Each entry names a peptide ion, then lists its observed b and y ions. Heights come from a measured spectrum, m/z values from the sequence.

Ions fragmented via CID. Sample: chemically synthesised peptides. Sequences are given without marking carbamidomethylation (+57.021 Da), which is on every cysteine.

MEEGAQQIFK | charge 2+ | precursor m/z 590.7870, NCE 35
261.090	35	b2
294.181	19	y2
332.195	1	y5^2
367.713	1	y6^2
390.133	18	b3
396.224	1	y7^2
407.265	9	y3
447.154	4	b4
460.745	9	y8^2
518.192	8	b5
525.267	6	y9^2
535.324	16	y4
646.250	8	b6
663.382	23	y5
734.420	11	y6
774.309	6	b7
791.441	55	y7
887.393	18	b8
920.484	100	y8
1034.461	15	b9
1049.526	12	y9

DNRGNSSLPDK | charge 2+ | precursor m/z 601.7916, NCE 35
230.077	1	b2
262.140	3	y2
280.158	1	y5^2
359.193	34	y3
366.157	1	b7^2
380.695	1	y7^2
386.178	1	b3
409.206	1	y8^2
422.699	1	b8^2
471.225	1	b9^2
472.277	3	y4
487.257	2	y9^2
528.739	6	b10^2
544.278	100	y10^2
557.243	3	b5
559.309	3	y5
644.275	2	b6
646.341	1	y6
731.307	3	b7
760.384	1	y7
817.405	4	y8
844.391	50	b8
941.444	2	b9
973.506	1	y9
1056.470	10	b10
1087.549	1	y10

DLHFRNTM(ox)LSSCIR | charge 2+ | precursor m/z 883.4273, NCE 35
288.203	1	y2
366.177	2	b3
441.712	1	y7^2
442.722	1	b7^2
448.234	2	y3
492.236	1	y8^2
513.246	2	b4
516.240	1	b8^2
535.266	2	y4
616.298	2	b10^2
622.298	4	y5
627.308	1	y10^2
659.814	1	b11^2
669.347	8	b5
700.842	10	y11^2
735.382	3	y6
739.829	2	b12^2
769.372	8	y12^2
783.390	3	b6
796.371	2	b13^2
825.914	100	y13^2
983.465	2	y8
1031.473	1	b8
1097.508	4	y9
1144.557	2	b9
1231.589	1	b10
1318.621	1	b11
1400.677	1	y11
1478.651	1	b12
1591.736	4	b13

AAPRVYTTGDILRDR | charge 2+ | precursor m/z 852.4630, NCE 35
240.134	1	b3
290.146	1	y2
380.211	1	b7^2
396.235	2	b4
430.735	1	b8^2
473.259	1	y8^2
495.304	2	b5
523.783	1	y9^2
559.331	1	y4
573.301	1	b11^2
605.315	1	y10^2
658.367	1	b6
672.415	12	y5
707.894	3	b13^2
732.900	1	y12^2
759.415	4	b7
765.407	100	b14^2
781.426	3	y13^2
787.442	2	y6
816.944	3	y14^2
860.462	1	b8
917.484	2	b9
945.511	1	y8
1032.511	51	b10
1046.559	1	y9
1145.595	2	b11
1209.622	1	y10
1258.679	1	b12
1308.691	1	y11
1414.780	4	b13
1464.792	1	y12
1529.807	56	b14

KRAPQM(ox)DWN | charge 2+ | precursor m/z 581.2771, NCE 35
227.150	4	b4^2
285.203	22	b2
319.140	50	y2
356.240	13	b3
364.697	1	b6^2
422.211	33	b7^2
434.167	1	y3
453.293	1	b4
515.250	100	b8^2
517.230	4	y8^2
728.387	8	b6
806.314	6	y6
843.414	85	b7
877.351	7	y7
1029.493	8	b8
1033.452	6	y8

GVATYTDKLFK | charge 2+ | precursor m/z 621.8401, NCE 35
228.134	3	b3
294.181	9	y2
329.182	6	b4
376.221	2	y6^2
407.265	4	y3
418.711	1	b8^2
457.753	6	y7^2
475.253	1	b9^2
492.245	5	b5
508.277	36	y8^2
535.360	40	y4
543.795	100	y9^2
593.293	9	b6
593.329	9	y10^2
650.387	9	y5
708.320	6	b7
751.435	36	y6
836.415	3	b8
914.498	41	y7
949.499	13	b9
1015.546	22	y8
1086.583	15	y9
1096.567	19	b10

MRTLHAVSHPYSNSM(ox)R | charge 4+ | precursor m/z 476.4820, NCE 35
175.119	2	y1
195.102	1	b3^2
205.097	1	y3^2
213.785	1	b5^3
237.464	1	b6^3
262.118	2	y4^2
270.487	1	b7^3
288.149	1	b2
299.497	1	b8^3
305.634	1	y5^2
320.173	15	b5^2
322.154	1	y2
345.184	3	b9^3
355.692	9	b6^2
365.494	1	y9^3
377.534	2	b10^3
387.166	1	y6^2
389.197	1	b3
398.517	2	y10^3
405.226	6	b7^2
409.186	4	y3
431.889	13	b11^3
435.692	100	y7^2
460.900	79	b12^3
467.882	46	y12^3
498.914	3	b13^3
502.281	7	b4
504.222	8	y8^2
505.577	2	y13^3
517.272	41	b9^2
523.229	4	y4
527.925	2	b14^3
539.260	2	y14^3
547.738	7	y9^2
565.798	4	b10^2
591.293	2	y15^3
597.272	12	y10^2
610.261	26	y5
632.791	16	y11^2
639.340	3	b5
647.330	1	b11^2
701.320	2	y12^2
710.377	2	b6
747.867	1	b13^2
773.325	4	y6
791.383	1	b14^2
808.386	1	y14^2
809.445	8	b7
870.377	3	y7
896.477	5	b8
1033.536	1	b9
1094.468	1	y9

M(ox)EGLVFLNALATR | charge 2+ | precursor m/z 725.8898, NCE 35
276.167	3	y2
277.085	7	b2
323.188	2	y6^2
334.107	18	b3
347.204	10	y3
379.730	3	y7^2
447.191	17	b4
453.264	1	y8^2
460.288	12	y4
531.325	12	y5
546.259	27	b5
645.368	76	y6
652.372	7	y12^2
693.328	64	b6
758.452	69	y7
806.412	31	b7
905.520	100	y8
920.455	2	b8
991.492	9	b9
1004.589	56	y9
1104.576	9	b10
1117.673	15	y10
1174.694	16	y11
1175.613	15	b11
1276.661	8	b12
1303.737	2	y12

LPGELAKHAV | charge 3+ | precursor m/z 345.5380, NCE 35
118.086	1	y1
189.123	1	y2
211.144	2	b2
263.161	1	y5^2
268.166	1	b3
319.703	2	y6^2
326.182	1	y3
355.216	1	b7^2
384.224	1	y7^2
397.208	1	b4
412.735	14	y8^2
423.745	2	b8^2
454.277	1	y4
459.264	5	b9^2
461.261	100	y9^2
510.292	1	b5
525.314	1	y5
581.329	1	b6
638.398	1	y6
709.424	1	b7
767.441	1	y7

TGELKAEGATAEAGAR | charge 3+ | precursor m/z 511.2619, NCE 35
152.092	1	y3^2
159.076	4	b2
175.119	3	y1
246.156	6	y2
252.132	2	y5^2
265.153	1	b5^2
287.651	15	y6^2
288.119	15	b3
300.671	2	b6^2
303.178	55	y3
338.175	19	y7^2
365.193	9	b7^2
373.693	4	y8^2
374.215	67	y4
393.703	14	b8^2
401.203	9	b4
402.204	3	y9^2
429.222	14	b9^2
466.725	2	y10^2
479.746	51	b10^2
502.244	27	y11^2
503.257	100	y5
515.264	2	b11^2
529.298	7	b5
566.291	11	y12^2
574.294	38	y6
579.786	76	b12^2
600.335	6	b6
615.304	88	b13^2
622.833	14	y13^2
643.815	12	b14^2
675.342	14	y7
679.333	7	b15^2
687.355	14	y14^2
729.378	12	b7
746.379	1	y8
786.399	5	b8
803.401	2	y9
857.436	22	b9
958.484	7	b10
1029.521	3	b11
1158.564	1	b12

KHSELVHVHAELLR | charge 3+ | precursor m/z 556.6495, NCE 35
175.119	4	y1
177.100	1	b3^2
201.147	1	y3^2
266.161	3	b2
288.203	2	y2
298.164	1	b5^2
301.187	1	y5^2
353.193	2	b3
369.716	20	y6^2
401.287	3	y3
416.227	6	b7^2
419.251	10	y7^2
465.761	8	b8^2
482.236	4	b4
487.780	8	y8^2
530.330	12	y4
534.291	6	b9^2
593.856	7	y10^2
595.320	3	b5
601.367	10	y5
634.331	4	b11^2
658.378	10	y11^2
690.873	2	b12^2
694.388	3	b6
701.894	34	y12^2
738.426	16	y6
747.415	5	b13^2
770.423	100	y13^2
831.447	3	b7
837.494	7	y7
930.516	3	b8
974.553	2	y8
1067.574	1	b9
1073.621	1	y9
1186.705	1	y10
1315.748	1	y11

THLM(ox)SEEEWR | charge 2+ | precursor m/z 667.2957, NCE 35
239.114	40	b2
352.198	32	b3
358.158	1	b6^2
361.198	41	y2
374.667	1	y5^2
487.200	1	b8^2
490.241	10	y3
491.700	2	y7^2
499.233	14	b4
548.242	2	y8^2
580.240	1	b9^2
586.265	3	b5
619.283	14	y4
715.308	6	b6
748.326	7	y5
835.358	38	y6
844.351	7	b7
973.393	31	b8
982.393	53	y7
1095.478	100	y8
1159.472	6	b9

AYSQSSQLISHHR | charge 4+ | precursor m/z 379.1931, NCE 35
150.417	1	y3^3
175.119	5	y1
179.428	1	y4^3
217.122	1	y5^3
225.122	4	y3^2
235.108	19	b2
254.817	12	y6^3
268.638	10	y4^2
297.503	4	y7^3
312.178	12	y2
322.140	3	b3
325.180	27	y5^2
326.514	9	y8^3
355.525	19	y9^3
381.722	6	y6^2
398.211	35	y10^3
427.222	88	y11^3
445.751	100	y7^2
447.218	14	b12^3
449.237	4	y3
450.198	6	b4
481.576	7	y12^3
489.267	28	y8^2
532.783	19	y9^2
536.269	11	y4
537.230	8	b5
596.813	1	y10^2
624.262	2	b6
640.329	1	y11^2
649.353	1	y5
670.323	1	b12^2
721.860	1	y12^2
752.321	2	b7

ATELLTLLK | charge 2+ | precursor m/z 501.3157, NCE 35
147.113	6	y1
173.092	25	b2
260.197	13	y2
294.210	2	y5^2
302.135	13	b3
373.281	19	y3
415.219	42	b4
415.273	42	y7^2
465.797	21	y8^2
474.329	68	y4
528.303	30	b5
587.413	56	y5
629.350	10	b6
700.497	44	y6
742.435	7	b7
829.539	100	y7
855.519	22	b8
930.587	2	y8